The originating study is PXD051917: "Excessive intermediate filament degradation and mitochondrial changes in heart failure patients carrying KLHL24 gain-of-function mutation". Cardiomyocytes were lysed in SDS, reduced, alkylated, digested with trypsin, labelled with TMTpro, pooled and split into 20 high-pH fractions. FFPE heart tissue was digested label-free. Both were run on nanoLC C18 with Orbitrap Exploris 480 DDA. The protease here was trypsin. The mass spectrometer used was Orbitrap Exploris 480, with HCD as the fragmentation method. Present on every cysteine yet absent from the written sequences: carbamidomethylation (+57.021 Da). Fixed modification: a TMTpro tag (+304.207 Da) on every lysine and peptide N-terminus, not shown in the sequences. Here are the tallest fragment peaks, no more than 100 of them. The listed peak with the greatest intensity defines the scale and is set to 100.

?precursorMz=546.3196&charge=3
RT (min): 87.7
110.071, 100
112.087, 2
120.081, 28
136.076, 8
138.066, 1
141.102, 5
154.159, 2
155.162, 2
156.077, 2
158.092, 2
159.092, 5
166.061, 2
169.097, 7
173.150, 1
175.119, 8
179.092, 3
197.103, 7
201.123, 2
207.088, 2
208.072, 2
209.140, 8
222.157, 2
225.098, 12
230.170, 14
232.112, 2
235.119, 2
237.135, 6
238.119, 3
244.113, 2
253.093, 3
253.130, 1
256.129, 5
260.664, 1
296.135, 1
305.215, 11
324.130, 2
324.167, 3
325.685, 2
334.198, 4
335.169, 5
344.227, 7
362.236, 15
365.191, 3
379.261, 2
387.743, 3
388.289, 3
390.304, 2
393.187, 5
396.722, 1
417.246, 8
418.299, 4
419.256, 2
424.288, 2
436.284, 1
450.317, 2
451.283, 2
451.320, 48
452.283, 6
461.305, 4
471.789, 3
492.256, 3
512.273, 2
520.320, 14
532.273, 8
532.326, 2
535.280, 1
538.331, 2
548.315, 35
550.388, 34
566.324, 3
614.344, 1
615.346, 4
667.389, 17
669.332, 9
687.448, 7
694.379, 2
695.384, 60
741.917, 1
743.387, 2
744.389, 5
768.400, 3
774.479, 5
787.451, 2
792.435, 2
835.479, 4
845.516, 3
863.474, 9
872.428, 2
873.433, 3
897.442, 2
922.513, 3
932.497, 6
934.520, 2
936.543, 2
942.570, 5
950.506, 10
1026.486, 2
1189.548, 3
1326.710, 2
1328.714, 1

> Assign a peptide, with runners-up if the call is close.
GWFPASHVK (prob. 0.99)

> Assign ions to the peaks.
451.320 is y1 | 550.388 is y2 | 687.448 is y3 | 344.227 is y3(2+) | 774.479 is y4 | 387.743 is y4(2+) | 845.516 is y5 | 942.570 is y6 | 471.789 is y6(2+) | 362.236 is b1 | 548.315 is b2 | 695.384 is b3 | 792.435 is b4 | 863.474 is b5 | 950.506 is b6 | 932.497 is b6-H2O | 535.280 is b7-H2O(2+) | 520.320 is a2 | 667.389 is a3 | 835.479 is a5 | 922.513 is a6 | 141.102 is internal PA-CO | 169.097 is internal PA | 197.103 is internal SH-CO | 207.088 is internal SH-H2O | 209.140 is internal HV-CO | 225.098 is internal SH | 237.135 is internal HV | 238.119 is internal PAS-H2O | 256.129 is internal PAS | 296.135 is internal ASH | 324.167 is internal SHV | 393.187 is internal PASH | 492.256 is internal PASHV | 110.071 is imm H | 120.081 is imm F | 159.092 is imm W | 305.215 is whole tag

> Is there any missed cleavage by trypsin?
Zero missed sites.